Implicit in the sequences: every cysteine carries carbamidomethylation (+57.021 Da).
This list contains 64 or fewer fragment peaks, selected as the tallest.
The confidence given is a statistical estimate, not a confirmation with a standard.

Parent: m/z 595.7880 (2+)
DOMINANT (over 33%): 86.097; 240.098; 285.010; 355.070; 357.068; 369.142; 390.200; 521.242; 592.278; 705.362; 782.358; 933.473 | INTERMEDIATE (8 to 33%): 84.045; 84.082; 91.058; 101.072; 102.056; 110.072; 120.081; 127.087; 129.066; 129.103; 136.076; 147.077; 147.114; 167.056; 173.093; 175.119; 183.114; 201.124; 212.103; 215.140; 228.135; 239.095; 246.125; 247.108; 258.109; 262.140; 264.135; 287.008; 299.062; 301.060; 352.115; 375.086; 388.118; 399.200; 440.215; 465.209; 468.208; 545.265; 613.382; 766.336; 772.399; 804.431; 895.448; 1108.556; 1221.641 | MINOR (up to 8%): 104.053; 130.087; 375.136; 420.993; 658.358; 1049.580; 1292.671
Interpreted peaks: 84.045 is imm E-H2O, 84.082 is imm K-NH3, 86.097 is imm L/I, 101.072 is imm Q, 102.056 is a1, 104.053 is imm M, 129.066 is int. GA, 129.103 is y1-H2O, 130.087 is y1-NH3, 147.114 is y1, 240.098 is b2-H2O, 258.109 is b2, 262.140 is y2, 369.142 is b3-H2O, 375.136 is int. MGAD, 390.200 is y4, 468.208 is b4-H2O, 521.242 is y5, 592.278 is y6, 705.362 is y7, 804.431 is y8, 933.473 is y9
Leading candidate: EQEVLAMGADK (firm)
Formula: C49H83N13O19S | Calculated mass: 1189.5649 Da | Precursor mass error: -2.9 ppm | Backbone bonds with an ion: 8 of 10 | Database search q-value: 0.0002

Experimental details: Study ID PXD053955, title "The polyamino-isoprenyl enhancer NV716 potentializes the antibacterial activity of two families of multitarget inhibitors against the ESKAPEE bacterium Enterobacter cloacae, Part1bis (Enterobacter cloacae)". The sample is from Enterobacter cloacae. Proteolysis was carried out with trypsin. The peptides were measured on Q Exactive Plus. Fragments with a clear isotope pattern were recalculated as singly charged ions.